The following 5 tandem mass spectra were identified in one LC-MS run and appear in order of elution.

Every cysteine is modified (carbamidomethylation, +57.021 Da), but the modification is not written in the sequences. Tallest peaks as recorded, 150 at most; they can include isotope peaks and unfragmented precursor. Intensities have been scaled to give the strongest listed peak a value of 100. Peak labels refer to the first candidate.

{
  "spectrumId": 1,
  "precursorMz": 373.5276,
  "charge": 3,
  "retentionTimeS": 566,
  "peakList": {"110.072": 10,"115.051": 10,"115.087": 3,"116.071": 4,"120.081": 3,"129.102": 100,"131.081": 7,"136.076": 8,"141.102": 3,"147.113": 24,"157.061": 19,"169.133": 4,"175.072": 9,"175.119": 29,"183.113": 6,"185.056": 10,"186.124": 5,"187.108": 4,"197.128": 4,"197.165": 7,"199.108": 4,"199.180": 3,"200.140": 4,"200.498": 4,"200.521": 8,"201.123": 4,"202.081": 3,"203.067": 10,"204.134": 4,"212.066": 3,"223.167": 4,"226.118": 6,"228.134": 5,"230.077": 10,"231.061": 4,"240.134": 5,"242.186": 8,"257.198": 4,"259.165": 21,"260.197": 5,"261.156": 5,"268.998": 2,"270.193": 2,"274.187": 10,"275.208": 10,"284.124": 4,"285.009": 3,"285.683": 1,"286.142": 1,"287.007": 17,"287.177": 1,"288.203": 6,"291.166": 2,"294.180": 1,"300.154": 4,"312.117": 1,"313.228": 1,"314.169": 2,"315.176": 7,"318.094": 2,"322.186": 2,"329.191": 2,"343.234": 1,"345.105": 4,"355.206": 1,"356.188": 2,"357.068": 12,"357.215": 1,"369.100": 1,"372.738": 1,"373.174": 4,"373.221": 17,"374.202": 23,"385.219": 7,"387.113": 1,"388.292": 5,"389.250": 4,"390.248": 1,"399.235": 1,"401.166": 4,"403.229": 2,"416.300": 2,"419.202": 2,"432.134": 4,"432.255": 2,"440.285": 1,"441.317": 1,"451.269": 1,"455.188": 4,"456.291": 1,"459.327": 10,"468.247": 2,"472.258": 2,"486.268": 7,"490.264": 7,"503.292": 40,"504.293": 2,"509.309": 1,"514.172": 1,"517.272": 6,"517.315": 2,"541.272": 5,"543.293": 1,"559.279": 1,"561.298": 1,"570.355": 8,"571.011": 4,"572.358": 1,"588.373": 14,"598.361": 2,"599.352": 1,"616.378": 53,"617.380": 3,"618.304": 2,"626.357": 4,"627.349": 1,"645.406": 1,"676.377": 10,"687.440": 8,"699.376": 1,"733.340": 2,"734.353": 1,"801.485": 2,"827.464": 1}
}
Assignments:
y1 +K 147.113
y2 +K 275.208
y3 +L 388.292
y4 +A 459.327
y5 +E 588.373
y6 +V 687.440
y7 +N 801.485
b2 +SD 203.067
b3 +D 318.094
b4 +N 432.134
y1-H2O 129.102
y2-H2O 257.198
y4-H2O 441.317
y5-H2O(2+) 285.683
b2-H2O 185.056
a2 175.072
Proposed sequence: SDDNVEALKK (99%)
Chemical formula: C46H79N13O19
Theoretical neutral mass: 1117.5615 Da
Precursor mass error: -0.5 ppm
From protein: Adenylate kinase (551523, A0A7M7RAT2)

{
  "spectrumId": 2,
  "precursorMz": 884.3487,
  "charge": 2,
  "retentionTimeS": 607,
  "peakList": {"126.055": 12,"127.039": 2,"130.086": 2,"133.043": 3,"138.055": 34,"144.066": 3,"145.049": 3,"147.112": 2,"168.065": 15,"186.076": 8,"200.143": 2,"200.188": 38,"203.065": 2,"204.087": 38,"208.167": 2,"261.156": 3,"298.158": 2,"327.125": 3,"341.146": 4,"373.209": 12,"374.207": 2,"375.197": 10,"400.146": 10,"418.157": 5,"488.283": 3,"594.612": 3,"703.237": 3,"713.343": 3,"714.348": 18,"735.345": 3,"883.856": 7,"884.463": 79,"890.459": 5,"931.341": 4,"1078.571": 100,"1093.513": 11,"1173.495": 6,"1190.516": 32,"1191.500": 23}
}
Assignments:
y1 +K 147.112
y2 +N 261.156
y3 +N 375.197
y4 +I 488.283
y6 +SC 735.345
y10 1190.516
b2 +SD 203.065
b4 +NT 418.157
y1-NH3 130.086
y10-NH3 1173.495
b4-H2O 400.146
immonium C(cam) 133.043
Proposed sequence: SDNTCPNDESCINNK (99%)
Chemical formula: C66H106N22O31S2
Theoretical neutral mass: 1766.6836 Da
Precursor mass error: -0.4 ppm
From protein: Uncharacterized protein LOC551170 isoform X1 (LOC551170, A0A7M7KZT6)

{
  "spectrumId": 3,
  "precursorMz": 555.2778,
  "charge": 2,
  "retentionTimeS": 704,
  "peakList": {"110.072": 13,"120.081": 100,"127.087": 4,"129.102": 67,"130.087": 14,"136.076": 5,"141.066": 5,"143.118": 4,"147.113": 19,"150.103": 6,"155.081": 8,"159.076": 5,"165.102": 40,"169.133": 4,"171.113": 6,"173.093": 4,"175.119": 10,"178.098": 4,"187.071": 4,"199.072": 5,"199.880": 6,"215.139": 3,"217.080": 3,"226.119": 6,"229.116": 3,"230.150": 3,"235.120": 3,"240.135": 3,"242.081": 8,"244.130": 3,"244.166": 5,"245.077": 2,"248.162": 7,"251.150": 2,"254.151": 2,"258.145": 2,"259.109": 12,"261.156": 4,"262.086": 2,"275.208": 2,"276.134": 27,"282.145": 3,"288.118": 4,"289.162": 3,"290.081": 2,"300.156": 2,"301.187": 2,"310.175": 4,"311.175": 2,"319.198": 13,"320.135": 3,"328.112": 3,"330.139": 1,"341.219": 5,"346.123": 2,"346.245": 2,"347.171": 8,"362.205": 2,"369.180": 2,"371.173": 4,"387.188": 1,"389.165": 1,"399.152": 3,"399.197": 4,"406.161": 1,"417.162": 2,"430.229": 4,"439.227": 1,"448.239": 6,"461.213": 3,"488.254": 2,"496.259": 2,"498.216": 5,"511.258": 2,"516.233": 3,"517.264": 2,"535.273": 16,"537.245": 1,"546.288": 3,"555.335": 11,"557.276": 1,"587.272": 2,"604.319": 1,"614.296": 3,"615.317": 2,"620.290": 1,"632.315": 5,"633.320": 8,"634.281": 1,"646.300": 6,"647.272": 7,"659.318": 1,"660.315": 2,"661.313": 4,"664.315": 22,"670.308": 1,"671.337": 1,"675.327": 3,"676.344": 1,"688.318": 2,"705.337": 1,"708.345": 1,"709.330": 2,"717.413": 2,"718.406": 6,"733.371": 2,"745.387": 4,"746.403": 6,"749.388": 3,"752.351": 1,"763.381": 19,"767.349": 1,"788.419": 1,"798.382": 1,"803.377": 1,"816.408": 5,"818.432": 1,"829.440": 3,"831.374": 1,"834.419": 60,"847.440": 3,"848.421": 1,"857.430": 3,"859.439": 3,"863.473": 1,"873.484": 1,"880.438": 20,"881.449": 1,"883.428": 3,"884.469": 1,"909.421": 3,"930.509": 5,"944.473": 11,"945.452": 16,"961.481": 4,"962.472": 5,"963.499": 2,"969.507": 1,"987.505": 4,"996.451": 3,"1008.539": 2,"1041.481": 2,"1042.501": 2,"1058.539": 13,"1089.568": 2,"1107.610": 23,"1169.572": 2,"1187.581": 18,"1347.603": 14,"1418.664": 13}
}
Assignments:
y1 +K 147.113
y2 +T 248.162
y3 +A 319.198
y4 +E 448.239
y5 +S 535.273
y6 +E 664.315
y7 +V 763.381
y8 +A 834.419
y9 +Q 962.472
b2 +FQ 276.134
b3 +A 347.171
y1-H2O 129.102
y1-NH3 130.087
y2-H2O 230.150
y3-H2O 301.187
y4-H2O 430.229
y5-H2O 517.264
y6-H2O 646.300
y8-H2O 816.408
y9-H2O 944.473
y9-NH3 945.452
b2-NH3 259.109
b5-H2O 557.276
AV-CO internal 143.118
AT-H2O internal 155.081
AV internal 171.113
AT internal 173.093
ES-H2O internal 199.072
ES internal 217.080
VE internal 229.116
AVE-H2O internal 282.145
SEA internal 288.118
AVE internal 300.156
ESE-H2O internal 328.112
ESE internal 346.123
AVES internal 387.188
SEAT internal 389.165
ESEA internal 417.162
immonium F 120.081
Proposed sequence: FQAVESEATK (99%)
Chemical formula: C48H76N12O18
Theoretical neutral mass: 1108.5401 Da
Precursor mass error: +0.9 ppm
From protein: Mitochondrial import inner membrane translocase subunit TIM44 (LOC412409, A0A7M7R9U3)

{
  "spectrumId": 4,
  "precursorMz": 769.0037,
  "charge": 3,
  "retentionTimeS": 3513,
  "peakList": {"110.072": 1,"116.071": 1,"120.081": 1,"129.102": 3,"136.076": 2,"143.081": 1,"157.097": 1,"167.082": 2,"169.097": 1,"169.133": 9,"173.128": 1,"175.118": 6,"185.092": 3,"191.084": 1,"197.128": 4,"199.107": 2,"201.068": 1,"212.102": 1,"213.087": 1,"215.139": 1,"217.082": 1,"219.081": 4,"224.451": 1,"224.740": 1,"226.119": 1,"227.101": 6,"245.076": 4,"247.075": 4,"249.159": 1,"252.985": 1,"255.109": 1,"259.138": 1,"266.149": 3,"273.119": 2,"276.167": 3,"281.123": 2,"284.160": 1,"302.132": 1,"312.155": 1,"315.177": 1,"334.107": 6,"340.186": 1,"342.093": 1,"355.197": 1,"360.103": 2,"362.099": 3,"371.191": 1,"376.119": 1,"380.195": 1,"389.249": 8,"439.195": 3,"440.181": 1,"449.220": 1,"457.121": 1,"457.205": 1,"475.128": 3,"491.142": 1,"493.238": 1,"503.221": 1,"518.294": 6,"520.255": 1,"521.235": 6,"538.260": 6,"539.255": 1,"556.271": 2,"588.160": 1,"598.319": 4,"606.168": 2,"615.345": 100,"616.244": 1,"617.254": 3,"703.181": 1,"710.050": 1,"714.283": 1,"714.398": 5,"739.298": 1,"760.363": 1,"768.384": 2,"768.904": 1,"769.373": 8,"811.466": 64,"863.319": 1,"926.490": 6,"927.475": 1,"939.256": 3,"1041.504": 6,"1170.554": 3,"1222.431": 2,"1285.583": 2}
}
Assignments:
y1 +R 175.118
y2 +T 276.167
y3 +I 389.249
y4 +E 518.294
y5 +P 615.345
y7 +PV 811.466
y8 +D 926.490
y10 +ED 1170.554
y11 +D 1285.583
b3 +ASN 273.119
b5 +PS 457.205
b6 +V 556.271
y2-NH3 259.138
y5-NH3 598.319
b3-H2O 255.109
b5-H2O 439.195
b5-NH3 440.181
b6-H2O 538.260
PS-CO internal 157.097
PS-H2O internal 167.082
PV-CO internal 169.133
PS internal 185.092
SM-CO internal 191.084
PV internal 197.128
PE-CO internal 199.107
SM-H2O internal 201.068
NP internal 212.102
DP internal 213.087
IT internal 215.139
DE-CO internal 217.082
SM internal 219.081
PE internal 227.101
DE internal 245.076
MD internal 247.075
PSV-H2O internal 266.149
PSV internal 284.160
DPV internal 312.155
SMD internal 334.107
PEI internal 340.186
DED-H2O internal 342.093
DED internal 360.103
DMD internal 362.099
PSVS internal 371.191
MDE internal 376.119
DEDD internal 475.128
DMDE internal 491.142
PSVSMD internal 617.254
Proposed sequence: ASNPSVSMDMDEDDPVPEITR (99%)
Chemical formula: C93H149N25O39S2
Theoretical neutral mass: 2303.9886 Da
Precursor mass error: +0.3 ppm
From protein: vesicle-fusing ATPase (409377, A0A7M7GVC8)

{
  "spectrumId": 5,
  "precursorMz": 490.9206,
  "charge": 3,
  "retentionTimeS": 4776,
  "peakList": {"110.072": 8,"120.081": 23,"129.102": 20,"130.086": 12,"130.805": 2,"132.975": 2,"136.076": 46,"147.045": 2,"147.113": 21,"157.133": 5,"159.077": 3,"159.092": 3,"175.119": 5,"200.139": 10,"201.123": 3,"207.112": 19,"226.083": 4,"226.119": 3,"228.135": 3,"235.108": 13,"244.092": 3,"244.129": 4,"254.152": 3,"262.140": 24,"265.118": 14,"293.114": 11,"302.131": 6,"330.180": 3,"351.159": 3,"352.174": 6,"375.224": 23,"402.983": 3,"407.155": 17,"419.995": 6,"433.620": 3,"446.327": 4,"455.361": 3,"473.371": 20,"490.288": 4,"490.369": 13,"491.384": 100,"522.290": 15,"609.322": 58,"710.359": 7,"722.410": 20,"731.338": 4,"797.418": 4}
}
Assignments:
y1 +K 147.113
y2 +D 262.140
y3 +L 375.224
y4 +F 522.290
y5 +S 609.322
y6 +L 722.410
b2 +YE 293.114
b3 +N 407.155
y1-H2O 129.102
y1-NH3 130.086
y2-H2O 244.129
b7-H2O 731.338
a2 265.118
GT internal 159.077
NI-CO internal 200.139
LS internal 201.123
SF-CO internal 207.112
EN-H2O internal 226.083
NI internal 228.135
SF internal 235.108
EN internal 244.092
immonium F 120.081
immonium Y 136.076
Proposed sequence: YENIGTALSFLDK (99%)
Chemical formula: C67H103N15O22
Theoretical neutral mass: 1469.7402 Da
Precursor mass error: -0.2 ppm
From protein: Glutathione S-transferase D1 isoform X1 (409490, A0A7M7GUY7)

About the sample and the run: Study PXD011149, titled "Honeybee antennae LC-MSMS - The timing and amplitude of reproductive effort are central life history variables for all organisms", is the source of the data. Sample: Apis mellifera. Proteins were proteolysed with trypsin. Run on Q Exactive.